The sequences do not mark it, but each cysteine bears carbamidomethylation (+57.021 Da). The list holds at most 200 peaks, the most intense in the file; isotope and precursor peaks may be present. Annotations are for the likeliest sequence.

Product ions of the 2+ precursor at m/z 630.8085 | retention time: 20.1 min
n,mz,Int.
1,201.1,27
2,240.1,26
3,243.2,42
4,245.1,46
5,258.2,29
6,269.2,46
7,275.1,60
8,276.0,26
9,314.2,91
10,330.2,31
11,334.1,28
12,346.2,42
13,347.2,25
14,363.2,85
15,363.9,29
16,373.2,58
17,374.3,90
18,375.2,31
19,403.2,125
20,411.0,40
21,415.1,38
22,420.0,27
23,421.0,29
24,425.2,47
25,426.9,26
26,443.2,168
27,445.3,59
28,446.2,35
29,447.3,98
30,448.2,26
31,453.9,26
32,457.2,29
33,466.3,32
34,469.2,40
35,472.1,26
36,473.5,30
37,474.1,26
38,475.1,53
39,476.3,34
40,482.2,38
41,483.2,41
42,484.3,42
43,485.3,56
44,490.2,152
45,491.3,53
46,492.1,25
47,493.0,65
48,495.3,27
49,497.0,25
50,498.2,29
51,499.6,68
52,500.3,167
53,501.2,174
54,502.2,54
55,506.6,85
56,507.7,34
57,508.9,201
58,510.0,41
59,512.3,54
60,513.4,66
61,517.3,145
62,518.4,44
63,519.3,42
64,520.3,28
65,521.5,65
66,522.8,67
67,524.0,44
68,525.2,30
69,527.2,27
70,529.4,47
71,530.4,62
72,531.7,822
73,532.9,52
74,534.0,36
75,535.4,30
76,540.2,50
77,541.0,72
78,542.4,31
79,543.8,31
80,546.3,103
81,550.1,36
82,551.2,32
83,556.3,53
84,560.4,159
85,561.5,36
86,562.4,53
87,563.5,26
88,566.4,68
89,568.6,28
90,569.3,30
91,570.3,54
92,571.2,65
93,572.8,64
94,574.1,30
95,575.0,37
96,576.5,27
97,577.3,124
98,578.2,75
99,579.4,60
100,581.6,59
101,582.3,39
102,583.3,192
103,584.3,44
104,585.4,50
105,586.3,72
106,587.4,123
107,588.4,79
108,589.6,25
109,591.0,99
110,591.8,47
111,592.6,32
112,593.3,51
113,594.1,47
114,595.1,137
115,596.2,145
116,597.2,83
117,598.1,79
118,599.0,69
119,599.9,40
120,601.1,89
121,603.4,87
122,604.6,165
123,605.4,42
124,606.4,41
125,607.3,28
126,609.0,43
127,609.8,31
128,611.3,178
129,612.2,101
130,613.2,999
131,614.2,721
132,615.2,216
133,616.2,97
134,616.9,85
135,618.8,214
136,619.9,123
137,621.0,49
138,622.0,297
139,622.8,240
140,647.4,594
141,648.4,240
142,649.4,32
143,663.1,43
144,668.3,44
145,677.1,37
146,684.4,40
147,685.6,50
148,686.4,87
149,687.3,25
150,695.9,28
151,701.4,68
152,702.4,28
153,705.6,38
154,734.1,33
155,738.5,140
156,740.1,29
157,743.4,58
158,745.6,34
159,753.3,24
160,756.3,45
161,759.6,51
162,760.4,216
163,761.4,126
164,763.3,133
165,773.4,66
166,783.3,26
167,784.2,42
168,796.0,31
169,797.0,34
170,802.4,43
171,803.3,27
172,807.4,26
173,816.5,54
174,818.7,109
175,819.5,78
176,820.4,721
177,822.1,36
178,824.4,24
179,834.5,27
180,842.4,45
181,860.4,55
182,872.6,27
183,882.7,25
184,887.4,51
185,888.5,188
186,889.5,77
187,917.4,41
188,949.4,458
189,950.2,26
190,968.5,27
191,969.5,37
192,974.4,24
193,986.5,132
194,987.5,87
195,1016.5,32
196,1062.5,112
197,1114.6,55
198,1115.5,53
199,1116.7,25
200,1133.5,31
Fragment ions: 275.1: y2, 374.3: y3, 445.3: y4, 560.4: y5, 647.4: y6, 760.4: y7, 888.5: y8, 1016.5: y9, 508.9: y9²⁺, 245.1: b2, 373.2: b3, 501.2: b4, 701.4: b6, 887.4: b8, 986.5: b9, 1114.6: b10, 483.2: b4-H2O, 968.5: b9-H2O, 622.0: precursor-H2O²⁺, 375.2: y3 M+1, 502.2: b4 M+1, 561.5: y5 M+1, 648.4: y6 M+1, 702.4: b6 M+1, 761.4: y7 M+1, 889.5: y8 M+1, 987.5: b9 M+1
Matches: {"DEQQISDAVQK": "very strong"}
Precursor mass error: +2.4 ppm
Explained intensity: 19%
Backbone bonds with an ion: 9 of 10
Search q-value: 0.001
Protein match: Hydroxysteroid dehydrogenase-like protein 2 (HSDL2, A0A0D9RIT0)
Protein positions: 77-87
Neutral mass: 1259.602 Da

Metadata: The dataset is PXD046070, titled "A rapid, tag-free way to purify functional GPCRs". Sample species: Chlorocebus aethiops. Recorded for this sample: material: affinity-purified beta2 adrenergic receptor fractions, gel band; treatment: Galpha C-terminal peptide affinity purification. Protease used: trypsin. Note that the data were acquired on Orbitrap Fusion with CID fragmentation. MS2 resolution: low (0.5 m/z tolerance).